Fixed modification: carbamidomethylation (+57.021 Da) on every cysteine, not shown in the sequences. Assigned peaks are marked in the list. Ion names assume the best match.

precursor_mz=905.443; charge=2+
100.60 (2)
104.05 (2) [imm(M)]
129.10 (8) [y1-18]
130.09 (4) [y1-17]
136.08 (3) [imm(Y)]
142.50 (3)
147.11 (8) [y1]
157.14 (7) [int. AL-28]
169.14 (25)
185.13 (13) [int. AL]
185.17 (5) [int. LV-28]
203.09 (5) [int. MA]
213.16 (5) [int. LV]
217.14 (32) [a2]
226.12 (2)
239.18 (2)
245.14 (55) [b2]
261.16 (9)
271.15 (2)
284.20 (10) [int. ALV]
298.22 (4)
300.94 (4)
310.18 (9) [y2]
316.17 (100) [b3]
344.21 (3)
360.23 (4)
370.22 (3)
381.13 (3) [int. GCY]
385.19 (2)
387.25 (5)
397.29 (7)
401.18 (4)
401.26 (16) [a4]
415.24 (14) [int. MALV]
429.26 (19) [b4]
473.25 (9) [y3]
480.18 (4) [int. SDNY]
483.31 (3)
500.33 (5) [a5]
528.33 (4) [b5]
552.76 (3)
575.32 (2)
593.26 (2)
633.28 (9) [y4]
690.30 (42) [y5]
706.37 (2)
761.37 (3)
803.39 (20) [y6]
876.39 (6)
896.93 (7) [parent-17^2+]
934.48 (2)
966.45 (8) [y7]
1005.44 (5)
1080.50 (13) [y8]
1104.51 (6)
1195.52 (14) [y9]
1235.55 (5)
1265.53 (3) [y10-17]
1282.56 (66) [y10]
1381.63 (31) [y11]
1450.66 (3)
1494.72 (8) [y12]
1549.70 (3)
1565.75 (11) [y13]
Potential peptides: {"LMALVSDNYIGCYYK": "very high"}
Chemical formula: C82H124N18O24S2
Monoisotopic mass: 1808.8477 Da
Share of listed intensity explained: 81%
Bonds covered: 13 of 14
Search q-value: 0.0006
Species: Carnobacterium divergens
Measured neutral mass: 1808.871 Da
Stretches of unproven order: L1-M2
Probably mixed in: REDNFVDEVMSQVNK, charge 2, m/z 905.44; its peaks: y2 261.16, y3 360.23, b3 401.18, y5 575.32, y6 706.37, b6 761.37, b7 876.39, y8 934.48, b8 1005.44, b9 1104.51, b10 1235.55

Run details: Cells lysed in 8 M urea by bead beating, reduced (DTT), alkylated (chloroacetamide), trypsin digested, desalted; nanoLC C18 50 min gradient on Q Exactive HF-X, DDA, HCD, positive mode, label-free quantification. Conditions of this sample: material: bacterial cells; medium: meat simulation medium; time: exponential growth phase. The sample was digested using trypsin. Instrument = Q Exactive HF-X; fragmentation = HCD.